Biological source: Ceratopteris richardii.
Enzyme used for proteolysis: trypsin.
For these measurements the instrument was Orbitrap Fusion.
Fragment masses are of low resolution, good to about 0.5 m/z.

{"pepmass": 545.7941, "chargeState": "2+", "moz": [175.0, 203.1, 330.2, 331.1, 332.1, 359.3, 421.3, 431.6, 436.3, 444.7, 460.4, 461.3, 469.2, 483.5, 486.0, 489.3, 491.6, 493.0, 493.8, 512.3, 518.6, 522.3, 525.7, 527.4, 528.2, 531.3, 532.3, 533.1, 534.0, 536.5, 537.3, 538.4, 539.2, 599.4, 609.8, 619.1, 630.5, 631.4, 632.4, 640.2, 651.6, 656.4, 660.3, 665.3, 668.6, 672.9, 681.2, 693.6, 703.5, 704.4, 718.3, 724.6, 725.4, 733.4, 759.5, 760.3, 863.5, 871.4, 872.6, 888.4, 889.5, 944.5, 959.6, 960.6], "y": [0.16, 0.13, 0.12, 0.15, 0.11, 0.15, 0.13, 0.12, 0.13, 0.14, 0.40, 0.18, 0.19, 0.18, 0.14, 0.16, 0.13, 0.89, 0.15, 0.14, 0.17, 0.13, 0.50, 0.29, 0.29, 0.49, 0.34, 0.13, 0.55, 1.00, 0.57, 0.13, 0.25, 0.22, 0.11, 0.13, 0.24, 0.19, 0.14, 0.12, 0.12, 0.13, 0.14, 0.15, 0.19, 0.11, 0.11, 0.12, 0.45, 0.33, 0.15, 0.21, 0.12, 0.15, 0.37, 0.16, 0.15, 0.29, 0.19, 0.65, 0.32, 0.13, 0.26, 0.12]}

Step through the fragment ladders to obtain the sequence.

The precursor is at m/z 545.7941, its charge is 2+, and its neutral mass is 1089.574 Da.

Series: y; read from: C-terminus; start: water plus a proton (19.018):
y 460.4: +441.4 = an unread stretch
y 531.3: +70.9 = A
y 630.5: +99.2 = V
y 759.5: +129.0 = E
y 888.4: +128.9 = E
y 959.6: +71.2 = A
What is left from the last y ion to MH+: 131.0 = M

From a start of one proton (1.007), the b ions read from the N-terminal end:
b2 203.1: +202.1 = a gap (could be A + M, or D + S, or T + T, in either order)
b3 332.1: +129.0 = E
b 718.3: +386.2 = an unread stretch
b 944.5: +226.2 = a gap (could be E + P, or L/I + L/I, in either order)
Step from the final b ion to the whole peptide (MH+ - H2O): 128.1 = K/Q

Between the cleavages of b 718.3 and y 460.4, by the precursor mass: 87.1 = S

That gives MAEEVAS<226.2>(K/Q); these steps do not settle the rest.

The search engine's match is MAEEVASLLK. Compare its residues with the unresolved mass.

LL accounts for the 226.2 gap (calc. 226.168).
Peptide mass: 1089.574 Da (calculated).

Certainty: near certain
Ion assignments:
- 175.0: a2+
- 203.1: b2+
- 332.1: b3+
- 460.4: y4+
- 531.3: y5+
- 536.5: prec-H2O++
- 630.5: y6+
- 718.3: b7+
- 759.5: y7+
- 760.3: y7+ M+1
- 888.4: y8+
- 889.5: y8+ M+1
- 944.5: b9+
- 959.6: y9+
- 960.6: y9+ M+1